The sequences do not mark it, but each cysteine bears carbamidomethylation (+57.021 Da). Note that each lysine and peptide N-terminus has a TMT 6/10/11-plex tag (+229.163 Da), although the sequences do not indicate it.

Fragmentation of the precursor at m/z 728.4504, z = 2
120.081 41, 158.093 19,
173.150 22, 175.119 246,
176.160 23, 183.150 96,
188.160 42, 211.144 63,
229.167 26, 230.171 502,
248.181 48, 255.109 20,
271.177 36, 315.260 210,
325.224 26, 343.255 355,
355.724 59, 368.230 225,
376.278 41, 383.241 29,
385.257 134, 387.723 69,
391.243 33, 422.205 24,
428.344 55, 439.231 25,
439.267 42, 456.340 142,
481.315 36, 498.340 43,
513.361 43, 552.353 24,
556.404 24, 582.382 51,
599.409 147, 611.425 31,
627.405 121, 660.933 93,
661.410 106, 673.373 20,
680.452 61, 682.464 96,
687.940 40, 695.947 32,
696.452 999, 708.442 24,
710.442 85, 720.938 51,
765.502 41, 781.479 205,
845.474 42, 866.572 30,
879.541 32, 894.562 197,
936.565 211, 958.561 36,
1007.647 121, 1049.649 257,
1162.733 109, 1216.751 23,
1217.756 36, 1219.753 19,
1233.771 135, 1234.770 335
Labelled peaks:
* 158.093 = y(1)-NH3
* 175.119 = y(1)
* 230.171 = intact tag
* 271.177 = y(2)-NH3
* 315.260 = a(1)
* 343.255 = b(1)
* 368.230 = y(3)-NH3
* 385.257 = y(3)
* 428.344 = a(2)
* 456.340 = b(2)
* 481.315 = y(4)-NH3
* 498.340 = y(4)
* 513.361 = b(3)
* 599.409 = a(4)
* 611.425 = y(5)
* 627.405 = b(4)
* 682.464 = y(6)
* 696.452 = p-CH4SO++
* 710.442 = b(5)-CH4SO
* 765.502 = y(7)-CH4SO
* 781.479 = b(6)-CH4SO
* 845.474 = b(6)
* 879.541 = y(8)-CH4SO
* 894.562 = b(7)-CH4SO
* 936.565 = y(9)-CH4SO
* 958.561 = b(7)
* 1007.647 = b(8)-CH4SO
* 1049.649 = y(10)-CH4SO
Assignment: LIGNM(ox)ALLPIR
P(correct): 99%
Could also be: n/a
Modifications: oxidation on M5 | Formula: C63[13C]4H119N16[15N]O16S | Calculated monoisotopic mass: 1454.8846 Da | Intensity explained: 71% | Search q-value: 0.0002 | Organism: Homo sapiens | Order taken from the database: P9-I10

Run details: Sample: Homo sapiens. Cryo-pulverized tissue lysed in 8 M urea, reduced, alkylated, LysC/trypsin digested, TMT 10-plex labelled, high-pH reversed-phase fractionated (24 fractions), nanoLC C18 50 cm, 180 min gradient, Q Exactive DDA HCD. Proteins were digested with trypsin. Which instrument and fragmentation? Q Exactive and HCD.